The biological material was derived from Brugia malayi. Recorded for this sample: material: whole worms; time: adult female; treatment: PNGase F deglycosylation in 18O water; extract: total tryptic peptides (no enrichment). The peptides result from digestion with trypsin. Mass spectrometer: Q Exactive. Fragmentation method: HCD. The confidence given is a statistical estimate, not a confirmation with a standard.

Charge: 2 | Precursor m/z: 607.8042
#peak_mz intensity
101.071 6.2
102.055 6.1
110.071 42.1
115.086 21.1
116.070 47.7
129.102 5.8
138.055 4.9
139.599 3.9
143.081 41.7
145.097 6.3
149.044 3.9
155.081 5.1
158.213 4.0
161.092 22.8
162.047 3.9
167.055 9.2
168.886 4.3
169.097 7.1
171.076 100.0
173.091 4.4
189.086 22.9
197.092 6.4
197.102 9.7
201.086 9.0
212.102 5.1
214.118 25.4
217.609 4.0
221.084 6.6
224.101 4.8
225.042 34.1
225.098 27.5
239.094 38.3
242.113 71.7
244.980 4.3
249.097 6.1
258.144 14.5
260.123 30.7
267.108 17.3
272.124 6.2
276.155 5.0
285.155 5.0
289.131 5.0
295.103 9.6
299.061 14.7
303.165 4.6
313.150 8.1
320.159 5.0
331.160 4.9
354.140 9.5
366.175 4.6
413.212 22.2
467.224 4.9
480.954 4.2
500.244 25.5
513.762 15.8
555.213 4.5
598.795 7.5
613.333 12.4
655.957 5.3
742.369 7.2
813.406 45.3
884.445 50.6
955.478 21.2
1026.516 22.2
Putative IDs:
1) STAAAAEISHEK | 0.99
PTMs: none
Molecular formula: C50H83N15O20
Calculated monoisotopic mass: 1213.5939 Da
Bond coverage: 9 of 11
Observed mass: 1213.594 Da
Identified fragments:
- immonium E, 102.055
- immonium H, 110.071
- int(AA-CO), 115.086
- y1-H2O, 129.102
- int(AA), 143.081
- int(TA-CO), 145.097
- int(TA-H2O), 155.081
- a2, 161.092
- b2-H2O, 171.076
- int(TA), 173.091
- b2, 189.086
- int(SH-CO), 197.102
- int(AE), 201.086
- int(AAA), 214.118
- int(SH), 225.098
- b3-H2O, 242.113
- int(HE-H2O), 249.097
- y2-H2O, 258.144
- b3, 260.123
- int(HE), 267.108
- int(AAE), 272.124
- y2, 276.155
- int(AAAA), 285.155
- a4, 303.165
- b4-H2O, 313.150
- b4, 331.160
- int(SHE), 354.140
- y3, 413.212
- int(EISH), 467.224
- y4, 500.244
- y10++, 513.762
- prec-H2O++, 598.795
- y5, 613.333
- y6, 742.369
- y7, 813.406
- y8, 884.445
- y9, 955.478
- y10, 1026.516